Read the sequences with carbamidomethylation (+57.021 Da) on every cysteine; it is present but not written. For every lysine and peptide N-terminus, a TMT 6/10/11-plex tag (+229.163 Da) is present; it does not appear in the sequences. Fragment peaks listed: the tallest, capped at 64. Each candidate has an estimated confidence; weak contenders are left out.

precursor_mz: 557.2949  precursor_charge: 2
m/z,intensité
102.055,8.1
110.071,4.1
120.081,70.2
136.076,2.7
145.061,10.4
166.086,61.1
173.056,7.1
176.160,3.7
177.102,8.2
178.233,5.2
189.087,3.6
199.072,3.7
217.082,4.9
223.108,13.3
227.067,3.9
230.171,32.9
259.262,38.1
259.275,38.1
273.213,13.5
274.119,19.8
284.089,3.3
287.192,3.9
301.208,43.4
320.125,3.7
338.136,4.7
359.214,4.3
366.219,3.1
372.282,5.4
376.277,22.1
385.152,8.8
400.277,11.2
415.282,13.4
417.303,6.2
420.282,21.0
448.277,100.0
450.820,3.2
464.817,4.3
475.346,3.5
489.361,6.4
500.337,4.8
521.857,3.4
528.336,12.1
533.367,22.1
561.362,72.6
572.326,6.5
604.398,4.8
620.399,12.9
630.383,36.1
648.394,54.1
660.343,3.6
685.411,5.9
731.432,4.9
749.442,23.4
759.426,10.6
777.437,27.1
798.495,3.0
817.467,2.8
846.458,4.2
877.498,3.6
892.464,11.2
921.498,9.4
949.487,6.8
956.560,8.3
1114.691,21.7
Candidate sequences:
1) AFLSENGF | 99%
PTMs: only the fixed ones; Monoisotopic mass: 1112.5705 Da; Precursor mass error: +4.2 ppm; Intensity explained: 64%; Cleavages seen: 7 of 7; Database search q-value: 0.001; Protein's organism: Bacillus subtilis; Measured neutral mass: 1112.575 Da; Stretches of unproven order: none
Ions assigned: 102.055 = immonium E, 120.081 = immonium F, 166.086 = y1, 189.087 = int. SE-CO, 199.072 = int. SE-H2O, 217.082 = int. SE, 223.108 = y2, 230.171 = tag ion, 273.213 = a1, 301.208 = b1, 320.125 = y3-NH3, 420.282 = a2, 448.277 = b2, 533.367 = a3, 561.362 = b3, 620.399 = a4, 630.383 = b4-H2O, 648.394 = b4, 749.442 = a5, 759.426 = b5-H2O, 777.437 = b5

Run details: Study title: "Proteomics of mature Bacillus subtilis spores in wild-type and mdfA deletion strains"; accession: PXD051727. Species of origin: Bacillus subtilis PY79. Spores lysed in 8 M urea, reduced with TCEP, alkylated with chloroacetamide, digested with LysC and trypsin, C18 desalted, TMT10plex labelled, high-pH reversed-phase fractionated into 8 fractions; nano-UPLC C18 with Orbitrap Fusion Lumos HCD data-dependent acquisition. Experimental condition: strain: PY79; material: mature spores; extract: high pH reversed-phase peptide fraction; fraction: 3. The sample was digested using trypsin.